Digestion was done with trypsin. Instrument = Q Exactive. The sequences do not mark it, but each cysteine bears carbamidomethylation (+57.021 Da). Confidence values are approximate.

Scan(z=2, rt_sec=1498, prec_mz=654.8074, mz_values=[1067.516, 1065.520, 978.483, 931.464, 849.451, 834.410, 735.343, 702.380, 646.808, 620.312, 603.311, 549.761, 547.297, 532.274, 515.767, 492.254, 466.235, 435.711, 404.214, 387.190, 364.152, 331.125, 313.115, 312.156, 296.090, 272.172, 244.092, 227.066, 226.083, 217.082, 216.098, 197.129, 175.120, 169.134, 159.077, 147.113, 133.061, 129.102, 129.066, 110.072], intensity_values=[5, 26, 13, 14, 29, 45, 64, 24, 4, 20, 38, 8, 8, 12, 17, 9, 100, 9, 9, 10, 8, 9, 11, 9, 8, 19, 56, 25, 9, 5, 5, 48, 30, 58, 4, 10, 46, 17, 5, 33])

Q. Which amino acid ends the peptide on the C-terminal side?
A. Lysine (K)

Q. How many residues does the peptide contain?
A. Its length is 11 residues.

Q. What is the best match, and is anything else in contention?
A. DQSEFVAQQEK
Confidence: high

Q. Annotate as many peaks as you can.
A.
129.102	y1-H2O
147.113	y1
216.098	a2
226.083	b2-H2O
227.066	b2-NH3
244.092	b2
313.115	b3-H2O
331.125	b3
364.152	SEF internal
387.190	y3-NH3
404.214	y3
532.274	y4
603.311	y5
702.380	y6
849.451	y7
978.483	y8
1065.520	y9

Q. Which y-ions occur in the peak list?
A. y1, y3, y4, y5, y6, y7, y8 and y9.